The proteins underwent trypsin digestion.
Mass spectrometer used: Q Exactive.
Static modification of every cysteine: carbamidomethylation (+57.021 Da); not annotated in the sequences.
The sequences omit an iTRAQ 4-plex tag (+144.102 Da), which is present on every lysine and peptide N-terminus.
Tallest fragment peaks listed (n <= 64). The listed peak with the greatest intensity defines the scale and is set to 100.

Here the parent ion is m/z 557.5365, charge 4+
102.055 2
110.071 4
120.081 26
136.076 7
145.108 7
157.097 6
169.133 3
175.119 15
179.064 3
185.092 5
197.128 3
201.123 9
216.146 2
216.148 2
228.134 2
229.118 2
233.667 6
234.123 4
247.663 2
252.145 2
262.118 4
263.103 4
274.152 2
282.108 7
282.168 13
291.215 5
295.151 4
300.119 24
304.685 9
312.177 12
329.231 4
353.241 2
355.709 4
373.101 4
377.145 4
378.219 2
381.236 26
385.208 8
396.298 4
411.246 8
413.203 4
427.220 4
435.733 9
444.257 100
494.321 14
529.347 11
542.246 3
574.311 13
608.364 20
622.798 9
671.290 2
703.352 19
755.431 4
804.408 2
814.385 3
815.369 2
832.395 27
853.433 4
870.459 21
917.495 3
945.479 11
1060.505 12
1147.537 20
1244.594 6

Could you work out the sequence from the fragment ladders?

The precursor, m/z 557.5365 with charge state 4+, has neutral mass 2226.117 Da.

With water plus a proton (19.018) as the starting point, the y ladder from the C-terminus reads:
y1 175.119: +156.101 = R
y2 312.177: +137.058 = H
y3 411.246: +99.069 = V
y4 574.311: +163.065 = Y
y5 703.352: +129.041 = E
y6 832.395: +129.043 = E
y7 945.479: +113.084 = L/I
y8 1060.505: +115.026 = D
y9 1147.537: +87.032 = S
y10 1244.594: +97.057 = P
Final y -> MH+: 982.53 = an open gap

For the b series, read from the N-terminus and start from a proton (1.007):
b1 282.168: +281.161 = H with the terminal +144.10
b2 381.236: +99.068 = V
b3 494.321: +113.085 = L/I
b4 608.364: +114.043 = N
b5 755.431: +147.067 = F
b6 870.459: +115.028 = D

Between the cleavages of b 870.459 and y 1244.594, by the precursor mass: 113.08 = L/I

This spectrum was matched to HVINFDLPSDIEEYVHR, which has a computed mass of 2226.119 Da. These steps cannot tell L from I.

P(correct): 0.99
Peaks accounted for: 832.395 [y6], 381.236 [b2], 120.081 [F immonium], 300.119 [internal-PSD], 870.459 [b6], 608.364 [b4], 1147.537 [y9], 703.352 [y5], 175.119 [y1], 494.321 [b3], 574.311 [y4], 282.168 [b1], 312.177 [y2], 1060.505 [y8], 945.479 [y7], 201.123 [internal-DL-CO], 622.798 [y10++], 304.685 [b4++], 435.733 [b6++], 411.246 [y3], 136.076 [Y immonium], 145.108 [intact tag], 282.108 [internal-PSD-H2O], 157.097 [internal-PS-CO], 1244.594 [y10], 185.092 [internal-PS], 110.071 [H immonium], 853.433 [b6-NH3], 413.203 [internal-DLPS], 263.103 [internal-FD], 377.145 [internal-NFD], 295.151 [y2-NH3], 427.220 [b6-NH3++], 234.123 [internal-NF-CO], 262.118 [internal-NF], 755.431 [b5], 814.385 [y6-H2O], 542.246 [internal-PSDIE], 815.369 [y6-NH3], 228.134 [internal-IN], 378.219 [b5++], 102.055 [E immonium], 353.241 [a2], 671.290 [internal-PSDIEE], 229.118 [internal-DL], 247.663 [b3++]